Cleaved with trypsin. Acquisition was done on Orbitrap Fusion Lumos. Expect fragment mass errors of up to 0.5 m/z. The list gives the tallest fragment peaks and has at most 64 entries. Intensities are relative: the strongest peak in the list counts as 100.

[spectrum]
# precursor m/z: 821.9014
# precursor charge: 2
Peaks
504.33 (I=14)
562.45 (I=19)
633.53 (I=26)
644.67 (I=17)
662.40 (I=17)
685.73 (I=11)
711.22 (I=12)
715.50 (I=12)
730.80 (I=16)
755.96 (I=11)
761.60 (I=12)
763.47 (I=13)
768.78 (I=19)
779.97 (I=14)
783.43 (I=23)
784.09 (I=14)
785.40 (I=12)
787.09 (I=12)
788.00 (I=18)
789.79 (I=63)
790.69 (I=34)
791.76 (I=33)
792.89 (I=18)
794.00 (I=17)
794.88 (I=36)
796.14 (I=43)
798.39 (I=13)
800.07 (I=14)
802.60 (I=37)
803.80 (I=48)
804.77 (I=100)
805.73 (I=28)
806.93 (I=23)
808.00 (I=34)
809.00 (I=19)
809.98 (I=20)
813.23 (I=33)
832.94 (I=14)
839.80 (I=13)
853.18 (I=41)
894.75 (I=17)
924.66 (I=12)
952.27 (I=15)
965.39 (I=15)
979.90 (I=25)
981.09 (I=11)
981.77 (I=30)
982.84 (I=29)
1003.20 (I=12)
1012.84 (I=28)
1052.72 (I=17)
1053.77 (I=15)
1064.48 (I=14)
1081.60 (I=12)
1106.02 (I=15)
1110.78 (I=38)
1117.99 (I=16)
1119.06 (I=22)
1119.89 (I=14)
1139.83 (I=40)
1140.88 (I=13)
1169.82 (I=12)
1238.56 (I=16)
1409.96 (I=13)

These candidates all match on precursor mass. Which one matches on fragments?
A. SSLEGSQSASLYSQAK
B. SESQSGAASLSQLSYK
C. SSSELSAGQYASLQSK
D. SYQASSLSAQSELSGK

The answer is C. Matched ions (b and y): 2 for A, 2 for B, 11 for C and 1 for D.

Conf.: firm, 99%
Assigned peaks: [(562.45, "y5"), (633.53, "y6"), (924.66, "y8"), (981.77, "y9"), (1052.72, "y10"), (1139.83, "y11"), (504.33, "b5"), (662.40, "b7"), (1081.60, "b11"), (1409.96, "b14"), (813.23, "parent-H2O^2+"), (1140.88, "y11 M+1")]